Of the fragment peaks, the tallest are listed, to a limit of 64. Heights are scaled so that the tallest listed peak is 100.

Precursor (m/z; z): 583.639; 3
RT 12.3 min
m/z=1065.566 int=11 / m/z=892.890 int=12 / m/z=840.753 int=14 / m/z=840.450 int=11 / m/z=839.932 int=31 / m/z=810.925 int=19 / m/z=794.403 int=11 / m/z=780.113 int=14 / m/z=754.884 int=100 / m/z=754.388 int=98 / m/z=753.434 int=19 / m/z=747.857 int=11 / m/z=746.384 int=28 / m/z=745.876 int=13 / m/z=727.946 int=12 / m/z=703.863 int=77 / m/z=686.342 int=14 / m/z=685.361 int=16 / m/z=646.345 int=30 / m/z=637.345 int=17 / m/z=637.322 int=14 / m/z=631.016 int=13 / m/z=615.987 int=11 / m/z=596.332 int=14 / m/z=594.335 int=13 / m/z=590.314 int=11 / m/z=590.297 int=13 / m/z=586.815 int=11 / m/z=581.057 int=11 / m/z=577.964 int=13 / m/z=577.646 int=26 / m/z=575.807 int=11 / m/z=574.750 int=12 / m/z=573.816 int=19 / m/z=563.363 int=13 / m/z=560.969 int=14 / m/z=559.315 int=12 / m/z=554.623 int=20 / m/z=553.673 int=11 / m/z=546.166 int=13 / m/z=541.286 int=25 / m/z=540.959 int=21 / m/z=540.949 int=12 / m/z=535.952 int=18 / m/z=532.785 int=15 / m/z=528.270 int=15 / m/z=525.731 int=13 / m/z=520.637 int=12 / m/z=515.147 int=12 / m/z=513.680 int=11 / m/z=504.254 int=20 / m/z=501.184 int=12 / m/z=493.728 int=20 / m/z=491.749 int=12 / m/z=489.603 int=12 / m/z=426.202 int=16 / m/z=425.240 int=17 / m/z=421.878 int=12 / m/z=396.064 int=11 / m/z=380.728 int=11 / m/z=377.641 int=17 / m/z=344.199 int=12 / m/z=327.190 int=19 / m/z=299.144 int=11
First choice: AGLTDQVSHHARLKTD (90%)
Modified residues: none
Chemical formula: C73H121N25O25
Share of listed intensity explained: 38%
Cleavages seen: 6 of 15
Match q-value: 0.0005
Source protein: Atlastin-2 (Atl2, Q6PA06)
Species: Mus musculus
Neutral mass: 1747.895 Da
Assigned peaks: y9²⁺ 532.785 | y11²⁺ 646.345 | y12²⁺ 703.863 | y13²⁺ 754.388 | y14²⁺ 810.925 | b7 685.361 | b12²⁺ 637.322 | y10-NH3²⁺ 573.816 | y11-H2O²⁺ 637.345 | y13-NH3²⁺ 745.876 | parent-H2O³⁺ 577.646 | parent-NH3³⁺ 577.964 | y13²⁺ iso1 754.884

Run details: The sample analysed here came from Mus musculus. Recorded for this sample: material: liver; extract: endogenous peptide extract. Undigested sample; no protease applied. These spectra were measured on timsTOF HT.